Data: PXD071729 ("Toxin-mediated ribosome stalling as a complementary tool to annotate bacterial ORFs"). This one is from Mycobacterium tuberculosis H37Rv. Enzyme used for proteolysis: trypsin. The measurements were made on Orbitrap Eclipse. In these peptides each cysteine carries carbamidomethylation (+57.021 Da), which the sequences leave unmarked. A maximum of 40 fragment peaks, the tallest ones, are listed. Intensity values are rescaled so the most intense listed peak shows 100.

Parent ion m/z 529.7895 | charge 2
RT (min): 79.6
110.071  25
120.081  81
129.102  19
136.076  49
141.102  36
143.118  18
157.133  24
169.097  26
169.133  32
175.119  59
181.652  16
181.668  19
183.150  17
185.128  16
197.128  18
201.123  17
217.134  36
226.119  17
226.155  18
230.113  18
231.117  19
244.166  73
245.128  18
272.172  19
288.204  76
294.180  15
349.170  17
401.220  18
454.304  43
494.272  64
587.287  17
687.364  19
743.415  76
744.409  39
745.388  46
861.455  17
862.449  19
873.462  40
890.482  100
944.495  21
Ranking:
1. APFGTMPLPK, 99%
Elemental formula: C50H79N11O12S
Share of listed intensity explained: 48%
Source protein: Uncharacterized protein (Rv0349, O06300)
Protein positions: 77-86
Stretches of unproven order: G4-M6, P7-L8, P9-K10
Ion assignments: 244.166: y2, 454.304: y4, 743.415: y7, 890.482: y8, 494.272: y9^2, 169.097: b2, 129.102: y1-H2O, 226.155: y2-H2O, 873.462: y8-NH3, 141.102: a2, 217.134: int. PF-CO, 245.128: int. PF, 120.081: Imm-F